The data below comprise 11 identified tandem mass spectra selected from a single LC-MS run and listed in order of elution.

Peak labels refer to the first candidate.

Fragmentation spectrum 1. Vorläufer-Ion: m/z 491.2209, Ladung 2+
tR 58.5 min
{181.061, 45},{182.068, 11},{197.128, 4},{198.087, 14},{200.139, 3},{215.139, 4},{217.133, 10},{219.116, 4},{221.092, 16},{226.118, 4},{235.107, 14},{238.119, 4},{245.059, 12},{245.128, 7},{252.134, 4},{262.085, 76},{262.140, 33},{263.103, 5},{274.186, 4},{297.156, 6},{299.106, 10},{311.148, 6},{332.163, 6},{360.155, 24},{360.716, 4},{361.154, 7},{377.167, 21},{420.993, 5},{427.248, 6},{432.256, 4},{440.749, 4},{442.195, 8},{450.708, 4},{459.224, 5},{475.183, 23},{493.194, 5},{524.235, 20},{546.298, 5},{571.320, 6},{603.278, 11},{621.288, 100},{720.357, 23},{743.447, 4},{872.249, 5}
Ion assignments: 621.288 [y5], 262.085 [b2], 262.140 [y2], 360.155 [int PFD], 475.183 [int PFDD], 720.357 [y6], 377.167 [y3], 524.235 [y4], 198.087 [b2-CH4SO], 235.107 [int FD-CO], 245.059 [b2-NH3], 603.278 [y5-H2O], 217.133 [int PF-CO], 361.154 [b3], 245.128 [int PF], 311.148 [y5^2], 297.156 [b3-CH4SO], 263.103 [int FD], 459.224 [p-CH4SO^2], 197.128 [int VP]
Matches: {"NM(+15.99)VPFDDK": "secure, 99%"}
Modified residues: oxidation on M2
Elemental formula: C42H64N10O15S
Backbone bonds with an ion: 5 of 7
Protein match: Serine hydroxymethyltransferase (glyA, Q8KC36)
Residues the ladder does not order: N1-M2, D7-K8

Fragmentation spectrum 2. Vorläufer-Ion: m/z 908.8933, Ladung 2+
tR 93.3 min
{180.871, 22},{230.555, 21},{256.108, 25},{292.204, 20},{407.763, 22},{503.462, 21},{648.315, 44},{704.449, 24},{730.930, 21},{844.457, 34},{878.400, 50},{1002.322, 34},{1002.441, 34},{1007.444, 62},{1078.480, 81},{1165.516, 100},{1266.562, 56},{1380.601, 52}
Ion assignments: 1165.516 [y10], 1078.480 [y9], 1007.444 [y8], 1266.562 [y11], 1380.601 [y12], 878.400 [y7], 648.315 [y5], 256.108 [b2-H2O]
Matches: {"WSYNTSAETEEVMNR": "secure, 99%"}
Modified residues: none
Elemental formula: C76H113N21O29S
Backbone bonds with an ion: 7 of 14
Protein match: Dihydropteroate synthase (folP, Q8KBS7)
Residues the ladder does not order: W1-Y3, T9-E10, E11-R15

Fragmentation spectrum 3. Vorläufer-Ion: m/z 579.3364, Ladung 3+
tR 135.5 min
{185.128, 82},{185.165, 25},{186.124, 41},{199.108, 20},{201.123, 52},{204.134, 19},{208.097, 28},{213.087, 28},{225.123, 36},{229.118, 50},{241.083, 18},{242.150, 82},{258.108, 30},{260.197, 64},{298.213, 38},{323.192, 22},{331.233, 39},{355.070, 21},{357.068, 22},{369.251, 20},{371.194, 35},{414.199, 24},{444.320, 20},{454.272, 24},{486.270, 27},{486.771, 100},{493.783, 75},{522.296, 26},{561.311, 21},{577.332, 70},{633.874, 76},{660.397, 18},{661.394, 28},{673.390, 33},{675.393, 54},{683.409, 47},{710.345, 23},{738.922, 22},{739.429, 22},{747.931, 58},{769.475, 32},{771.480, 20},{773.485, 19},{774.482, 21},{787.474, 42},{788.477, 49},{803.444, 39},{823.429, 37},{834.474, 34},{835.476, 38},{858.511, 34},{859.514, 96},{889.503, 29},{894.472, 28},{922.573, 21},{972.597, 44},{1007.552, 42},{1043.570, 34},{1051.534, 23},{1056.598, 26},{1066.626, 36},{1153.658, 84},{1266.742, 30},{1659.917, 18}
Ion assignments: 1153.658 [y11], 242.150 [b2], 633.874 [y12^2], 577.332 [y11^2], 260.197 [y2], 747.931 [y14^2], 683.409 [y13^2], 331.233 [y3], 803.444 [y15-NH3^2], 298.213 [int LAL], 225.123 [b2-NH3], 1066.626 [y10], 371.194 [b3], 1266.742 [y12], 739.429 [y14-H2O^2 M+1], 738.922 [y14-H2O^2], 922.573 [y8], 444.320 [y4]
Matches: {"IQEVLSGSHELVLALK": "secure, 99%"}
Modified residues: none
Elemental formula: C78H134N20O24
Backbone bonds with an ion: 9 of 15
Protein match: ATP synthase subunit delta (atpH, Q8KGF0)
Residues the ladder does not order: I1-Q2, G7-S8, H9-V12, L15-K16

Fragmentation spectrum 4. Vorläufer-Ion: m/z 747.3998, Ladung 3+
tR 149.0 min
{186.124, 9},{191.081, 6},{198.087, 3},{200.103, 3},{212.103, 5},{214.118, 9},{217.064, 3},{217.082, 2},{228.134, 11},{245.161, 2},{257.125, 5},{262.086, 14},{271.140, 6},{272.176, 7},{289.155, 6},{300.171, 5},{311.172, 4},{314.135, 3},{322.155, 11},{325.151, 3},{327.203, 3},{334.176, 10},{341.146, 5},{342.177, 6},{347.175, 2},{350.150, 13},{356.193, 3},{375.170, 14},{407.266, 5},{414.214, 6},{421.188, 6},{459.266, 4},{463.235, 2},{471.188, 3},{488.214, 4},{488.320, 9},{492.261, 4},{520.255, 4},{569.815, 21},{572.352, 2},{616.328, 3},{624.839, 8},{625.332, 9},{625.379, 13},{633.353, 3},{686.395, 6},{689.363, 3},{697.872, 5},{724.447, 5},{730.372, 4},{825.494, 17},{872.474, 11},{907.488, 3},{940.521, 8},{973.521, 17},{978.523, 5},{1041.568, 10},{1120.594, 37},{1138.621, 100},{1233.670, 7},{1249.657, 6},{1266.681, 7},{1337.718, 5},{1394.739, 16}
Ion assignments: 1138.621 [y10], 569.815 [y10^2], 825.494 [y7], 1394.739 [y13], 350.150 [int YW], 625.379 [y5], 322.155 [int YW-CO], 228.134 [int LN], 1041.568 [y9], 334.176 [b3], 625.332 [y11-NH3^2], 488.320 [y4], 214.118 [int NV], 186.124 [int NV-CO], 940.521 [y8], 624.839 [y11-H2O^2], 272.176 [int WL-CO], 1266.681 [y11], 421.188 [int AYW], 271.140 [int NVG], 414.214 [int WLN], 1249.657 [y11-NH3], 342.177 [int NVGA], 724.447 [y6], 1337.718 [y12], 300.171 [int WL], 697.872 [y13^2], 257.125 [int GAQ], 492.261 [a4], 520.255 [b4], 200.103 [int AQ], 356.193 [int VGAQ], 689.363 [y13-NH3^2], 314.135 [int PTD], 327.203 [int LNV], 463.235 [int YWL], 217.082 [int TD]
Matches: {"VAYWLNVGAQPTDTVHSLIR": "secure, 99%"}
Modified residues: none
Elemental formula: C102H158N28O29
Backbone bonds with an ion: 12 of 19
Protein match: Small ribosomal subunit protein bS16 (rpsP, Q8KD88)
Residues the ladder does not order: V1-Y3, L5-V7, S17-R20
Apparently also in the isolation window: M(+15.99)NIFTWNINGIR, 2+, precursor 747.88. Ions: 262.086 [b2], 375.170 [b3], 459.266 [y4], 572.352 [y5], 686.395 [y6], 872.474 [y7], 973.521 [y8], 1120.594 [y9], 1233.670 [y10]

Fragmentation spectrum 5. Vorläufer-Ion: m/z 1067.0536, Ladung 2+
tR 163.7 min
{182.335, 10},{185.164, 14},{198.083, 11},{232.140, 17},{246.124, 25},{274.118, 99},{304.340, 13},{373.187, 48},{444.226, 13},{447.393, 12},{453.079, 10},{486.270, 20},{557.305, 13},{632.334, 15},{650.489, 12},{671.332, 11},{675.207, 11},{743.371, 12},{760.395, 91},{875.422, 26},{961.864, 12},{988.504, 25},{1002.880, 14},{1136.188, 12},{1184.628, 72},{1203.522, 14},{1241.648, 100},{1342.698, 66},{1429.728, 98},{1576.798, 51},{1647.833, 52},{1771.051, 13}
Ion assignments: 1241.648 [y12], 274.118 [b2], 1429.728 [y14], 760.395 [y7], 1184.628 [y11], 1342.698 [y13], 1647.833 [y16], 1576.798 [y15], 373.187 [b3], 875.422 [y8], 246.124 [a2], 988.504 [y9], 486.270 [b4], 232.140 [y2], 632.334 [y6], 557.305 [b5], 743.371 [y7-NH3]
Matches: {"SWVLAFSTGPVIDQGTIEGR": "secure, 99%"}
Modified residues: none
Elemental formula: C96H149N25O30
Backbone bonds with an ion: 13 of 19
Protein match: SbsA Ig-like domain-containing protein (CT2013, Q8KAY5)
Residues the ladder does not order: S1-W2, P10-V11, G15-E18, G19-R20

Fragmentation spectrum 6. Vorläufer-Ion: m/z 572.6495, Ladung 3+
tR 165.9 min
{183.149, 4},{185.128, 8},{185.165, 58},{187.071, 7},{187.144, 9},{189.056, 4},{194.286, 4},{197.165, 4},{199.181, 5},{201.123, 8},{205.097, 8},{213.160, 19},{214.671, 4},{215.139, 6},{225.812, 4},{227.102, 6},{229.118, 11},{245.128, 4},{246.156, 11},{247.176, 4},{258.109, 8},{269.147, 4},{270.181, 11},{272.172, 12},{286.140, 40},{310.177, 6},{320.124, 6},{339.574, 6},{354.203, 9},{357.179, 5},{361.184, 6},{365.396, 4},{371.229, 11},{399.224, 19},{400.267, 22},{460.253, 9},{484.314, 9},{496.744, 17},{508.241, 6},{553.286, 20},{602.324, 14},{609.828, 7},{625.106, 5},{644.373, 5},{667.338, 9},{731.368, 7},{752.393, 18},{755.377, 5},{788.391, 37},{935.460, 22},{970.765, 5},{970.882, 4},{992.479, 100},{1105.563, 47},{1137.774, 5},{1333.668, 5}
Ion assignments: 992.479 [y9], 185.165 [a2], 1105.563 [y10], 286.140 [int GLD], 788.391 [y7], 400.267 [y3], 935.460 [y8], 553.286 [y10^2], 213.160 [b2], 399.224 [int LGLD], 752.393 [y14^2], 496.744 [y9^2], 602.324 [y5], 272.172 [y2], 270.181 [b3], 229.118 [int LD], 667.338 [y12^2], 201.123 [int LD-CO], 205.097 [int GF], 731.368 [y6], 187.071 [int GE], 609.828 [y11^2], 357.179 [y6-H2O^2], 1333.668 [y12]
Matches: {"VLGLDLLGFGESDKPR": "secure, 99%"}
Modified residues: none
Elemental formula: C77H126N20O24
Backbone bonds with an ion: 12 of 15
Protein match: Lipase, putative (CT1312, Q8KCU8)
Residues the ladder does not order: V1-L2, S12-D13, P15-R16

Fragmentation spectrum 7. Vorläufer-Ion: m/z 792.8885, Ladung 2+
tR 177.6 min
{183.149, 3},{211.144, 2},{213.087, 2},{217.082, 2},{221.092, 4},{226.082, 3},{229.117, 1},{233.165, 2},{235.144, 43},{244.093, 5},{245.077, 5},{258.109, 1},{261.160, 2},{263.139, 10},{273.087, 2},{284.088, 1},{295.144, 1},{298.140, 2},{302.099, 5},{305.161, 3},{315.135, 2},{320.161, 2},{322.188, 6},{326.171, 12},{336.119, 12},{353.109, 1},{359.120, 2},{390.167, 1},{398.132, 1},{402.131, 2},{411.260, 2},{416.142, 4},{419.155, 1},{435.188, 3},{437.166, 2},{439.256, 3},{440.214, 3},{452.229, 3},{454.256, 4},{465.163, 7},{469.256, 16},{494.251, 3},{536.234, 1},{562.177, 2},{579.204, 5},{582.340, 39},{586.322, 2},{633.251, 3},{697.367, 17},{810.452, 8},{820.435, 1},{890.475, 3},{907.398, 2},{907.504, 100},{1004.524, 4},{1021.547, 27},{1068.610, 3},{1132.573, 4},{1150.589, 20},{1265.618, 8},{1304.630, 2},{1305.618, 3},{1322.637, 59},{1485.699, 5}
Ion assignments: 907.504 [y7], 1322.637 [y11], 235.144 [a2], 582.340 [y4], 1021.547 [y8], 1150.589 [y9], 697.367 [y5], 469.256 [y3], 326.171 [int PLD], 336.119 [int YGD], 263.139 [b2], 810.452 [y6], 1265.618 [y10], 465.163 [int YGDE], 322.188 [y2], 245.077 [int DE], 1485.699 [y12], 244.093 [int EN], 302.099 [int GDE], 1132.573 [y9-H2O], 416.142 [int GDEN], 221.092 [int YG], 1004.524 [y8-NH3], 454.256 [y7^2], 435.188 [b4], 890.475 [y7-NH3], 440.214 [int NPLD], 439.256 [int PLDI], 1305.618 [y11-NH3], 452.229 [y3-NH3], 305.161 [y2-NH3], 226.082 [int EN-H2O], 183.149 [int PL-CO], 359.120 [int DEN], 320.161 [b3], 261.160 [int IF], 211.144 [int PL], 1304.630 [y11-H2O], 217.082 [int DE-CO], 233.165 [int IF-CO], 586.322 [int PLDIF], 295.144 [int FF], 229.117 [int LD], 284.088 [int GDE-H2O]
Matches: {"VYGDENPLDIFFR": "secure, 99%"}
Modified residues: none
Elemental formula: C74H105N17O22
Backbone bonds with an ion: 11 of 12
Protein match: arsenite-transporting ATPase (CT0980, Q8KDR5)
Residues the ladder does not order: F12-R13

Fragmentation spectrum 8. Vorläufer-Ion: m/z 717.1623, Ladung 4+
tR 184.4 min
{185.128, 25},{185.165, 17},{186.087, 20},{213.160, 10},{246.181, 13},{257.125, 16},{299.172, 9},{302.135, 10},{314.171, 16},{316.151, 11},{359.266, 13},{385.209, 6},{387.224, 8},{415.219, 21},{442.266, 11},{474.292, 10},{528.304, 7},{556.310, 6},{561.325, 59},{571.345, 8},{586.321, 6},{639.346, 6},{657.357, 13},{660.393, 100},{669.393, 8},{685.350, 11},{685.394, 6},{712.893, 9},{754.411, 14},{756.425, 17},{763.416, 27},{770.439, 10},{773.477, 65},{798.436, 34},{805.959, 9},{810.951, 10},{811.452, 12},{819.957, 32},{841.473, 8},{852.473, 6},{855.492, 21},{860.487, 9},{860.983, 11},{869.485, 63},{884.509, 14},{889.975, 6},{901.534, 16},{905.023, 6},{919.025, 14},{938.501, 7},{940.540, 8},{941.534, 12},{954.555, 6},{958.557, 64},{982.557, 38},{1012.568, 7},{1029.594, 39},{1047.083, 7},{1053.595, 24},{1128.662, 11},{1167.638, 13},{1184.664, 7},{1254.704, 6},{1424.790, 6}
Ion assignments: 660.393 [y6], 773.477 [y7], 958.557 [y9], 561.325 [y5], 1029.594 [y10], 982.557 [b10], 798.436 [b8], 819.957 [b16^2], 763.416 [b15^2], 185.128 [b2], 1053.595 [b11], 415.219 [int LVSD], 186.087 [int AN], 185.165 [int LV-CO], 314.171 [b3], 901.534 [y8], 257.125 [int AGQ], 754.411 [b15-H2O^2], 919.025 [b18^2], 884.509 [y8-NH3], 1167.638 [b12], 359.266 [y3], 657.357 [a7], 246.181 [y2], 941.534 [y9-NH3], 811.452 [b16-NH3^2], 316.151 [int SDL], 1128.662 [y11], 685.350 [b7], 860.983 [b17-NH3^2], 442.266 [y8-H2O^2], 474.292 [y4], 810.951 [b16-H2O^2], 302.135 [int VSD], 213.160 [int LV], 770.439 [a8], 712.893 [b14^2], 299.172 [int LAN], 860.487 [b17-H2O^2], 940.540 [y9-H2O], 1012.568 [y10-NH3], 1047.083 [b21^2], 385.209 [b4]
Matches: {"AIEAGKDIALANKETLVVAGQLVSDLVK": "secure, 99%"}
Modified residues: none
Elemental formula: C127H221N33O41
Backbone bonds with an ion: 21 of 27
Protein match: 1-deoxy-D-xylulose 5-phosphate reductoisomerase (dxr, Q8KG43)
Residues the ladder does not order: A1-I2, G5-D7, A9-L10, K13-E14, V27-K28

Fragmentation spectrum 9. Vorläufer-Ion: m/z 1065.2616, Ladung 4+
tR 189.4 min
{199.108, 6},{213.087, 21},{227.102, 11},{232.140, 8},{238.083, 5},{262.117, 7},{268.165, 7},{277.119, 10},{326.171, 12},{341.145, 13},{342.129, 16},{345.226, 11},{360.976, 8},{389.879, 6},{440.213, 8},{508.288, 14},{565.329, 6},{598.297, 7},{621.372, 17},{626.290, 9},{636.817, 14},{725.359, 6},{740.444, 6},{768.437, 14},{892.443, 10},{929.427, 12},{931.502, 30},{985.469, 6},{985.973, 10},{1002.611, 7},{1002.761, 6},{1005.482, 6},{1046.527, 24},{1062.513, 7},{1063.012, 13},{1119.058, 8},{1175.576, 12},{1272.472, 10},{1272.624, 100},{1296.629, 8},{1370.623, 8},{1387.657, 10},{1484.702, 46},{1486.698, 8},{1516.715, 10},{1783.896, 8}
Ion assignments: 1272.624 [y10], 1484.702 [y12], 931.502 [y7], 1046.527 [y8], 213.087 [int PD], 621.372 [y5], 342.129 [int DPE], 508.288 [y4], 768.437 [y6], 636.817 [y10^2], 1063.012 [b19^2 M+1], 341.145 [int PEN], 326.171 [int PDI], 929.427 [y15-NH3^2], 1175.576 [y9], 227.102 [int PE], 345.226 [y3], 1387.657 [y11], 277.119 [int FE], 892.443 [b16^2], 626.290 [int PDINW], 1119.058 [b20^2], 232.140 [y2], 1370.623 [y11-NH3], 440.213 [int PDIN], 1783.896 [b16], 262.117 [int FN], 1062.513 [b19^2], 268.165 [b3], 725.359 [int PDINWV], 199.108 [int PE-CO], 1005.482 [b18^2]
Matches: {"APVPDINWVGTIYHGYPENLFEFNPDPEDYFLYLGR": "probable, 90%"}
Modified residues: none
Elemental formula: C203H277N45O57
Backbone bonds with an ion: 16 of 35
Protein match: Glycosyl transferase, group 1 family protein (CT0839, Q8KE51)
Residues the ladder does not order: A1-V3, P4-Y16, P17-E18, F21-N24, G35-R36

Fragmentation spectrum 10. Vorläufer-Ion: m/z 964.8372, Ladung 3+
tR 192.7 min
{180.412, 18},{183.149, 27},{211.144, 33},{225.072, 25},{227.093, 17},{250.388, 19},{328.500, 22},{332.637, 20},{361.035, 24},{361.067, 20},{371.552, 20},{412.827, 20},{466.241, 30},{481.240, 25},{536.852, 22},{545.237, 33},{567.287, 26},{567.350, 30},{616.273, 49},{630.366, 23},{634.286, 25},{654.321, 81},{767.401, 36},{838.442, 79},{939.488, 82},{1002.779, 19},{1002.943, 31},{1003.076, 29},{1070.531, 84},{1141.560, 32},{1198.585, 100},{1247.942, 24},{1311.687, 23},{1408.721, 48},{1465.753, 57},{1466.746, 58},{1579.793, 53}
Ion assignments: 1198.585 [y12], 1070.531 [y10], 939.488 [y9], 654.321 [y6], 838.442 [y8], 1466.746 [b16-H2O], 1465.753 [y15], 1579.793 [y16], 616.273 [b7-H2O], 1408.721 [y14], 767.401 [y7], 211.144 [int PL], 545.237 [b6-H2O], 1141.560 [y11], 466.241 [y4], 567.350 [int PLVSGL], 183.149 [int PL-CO], 567.287 [y5], 634.286 [b7], 1311.687 [y13]
Matches: {"ASGM(+15.99)TVAPLVSGLINGPLGAMTALSTGFSR": "probable, 90%"}
Modified residues: oxidation on M4
Elemental formula: C125H210N34O40S2
Backbone bonds with an ion: 14 of 29
Protein match: Uncharacterized protein (CT0828, Q8KE62)
Residues the ladder does not order: A1-A7, P8-I14, G27-R30

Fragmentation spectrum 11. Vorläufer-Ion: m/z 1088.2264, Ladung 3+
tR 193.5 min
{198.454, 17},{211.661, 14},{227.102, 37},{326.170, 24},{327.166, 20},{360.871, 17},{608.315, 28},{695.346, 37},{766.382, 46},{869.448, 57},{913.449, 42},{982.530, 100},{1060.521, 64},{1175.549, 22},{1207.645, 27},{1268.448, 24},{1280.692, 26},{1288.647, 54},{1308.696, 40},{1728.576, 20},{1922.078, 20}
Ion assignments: 982.530 [b9], 1060.521 [y9], 869.448 [b8], 766.382 [y7], 913.449 [y8], 1308.696 [b12], 227.102 [int PE], 695.346 [y6], 608.315 [y5], 1207.645 [b11], 1280.692 [a12], 326.170 [int DLP], 1175.549 [y10], 327.166 [int PQT]
Matches: {"ALEAVRNDLPQTPEVVEILDFFASGVYNR": "probable, 90%"}
Modified residues: none
Elemental formula: C147H228N38O46
Backbone bonds with an ion: 10 of 28
Protein match: Acyl-[acyl-carrier-protein]--UDP-N-acetylglucosamine O-acyltransferase (lpxA, Q8KAZ0)
Residues the ladder does not order: A1-D8, P10-Q11, P13-L19, G25-R29

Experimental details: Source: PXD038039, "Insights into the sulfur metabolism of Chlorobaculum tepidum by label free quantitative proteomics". Origin (species): Chlorobaculum tepidum TLS. Conditions of this sample: material: whole cell lysate; time: 40 hours post incubation. Digestion was done with trypsin. Ion dissociation was performed by HCD.